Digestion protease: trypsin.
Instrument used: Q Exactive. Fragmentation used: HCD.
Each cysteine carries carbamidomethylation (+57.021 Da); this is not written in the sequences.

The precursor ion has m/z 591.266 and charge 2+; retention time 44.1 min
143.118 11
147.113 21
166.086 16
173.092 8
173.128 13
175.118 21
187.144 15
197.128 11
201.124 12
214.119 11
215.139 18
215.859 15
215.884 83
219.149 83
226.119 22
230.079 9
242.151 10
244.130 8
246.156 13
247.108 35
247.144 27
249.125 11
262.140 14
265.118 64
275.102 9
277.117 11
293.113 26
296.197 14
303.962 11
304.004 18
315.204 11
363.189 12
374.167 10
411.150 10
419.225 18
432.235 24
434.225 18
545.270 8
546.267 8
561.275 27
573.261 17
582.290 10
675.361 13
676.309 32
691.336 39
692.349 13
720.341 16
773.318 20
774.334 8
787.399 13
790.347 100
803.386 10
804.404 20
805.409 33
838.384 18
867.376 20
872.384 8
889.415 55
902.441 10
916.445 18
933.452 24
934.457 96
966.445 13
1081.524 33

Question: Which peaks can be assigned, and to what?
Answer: y1 at 175.12, y2 at 246.16, a2 at 265.12, b2-H2O at 275.10, b2 at 293.11, b3-H2O at 374.17, y3 at 432.24, y4 at 561.28, y5 at 676.31, y6-NH3 at 773.32, y6 at 790.35, y7-NH3 at 872.38, y7 at 889.42

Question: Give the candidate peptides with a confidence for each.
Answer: EYVNDEWAR (99%)
Further peaks fit a co-eluting peptide: VFEELQATDK, charge 2, m/z 590.30; its peaks: y1 at 147.11, b2 at 247.14, y2 at 262.14, y3 at 363.19, y4 at 434.23, y7 at 804.40, y8 at 933.45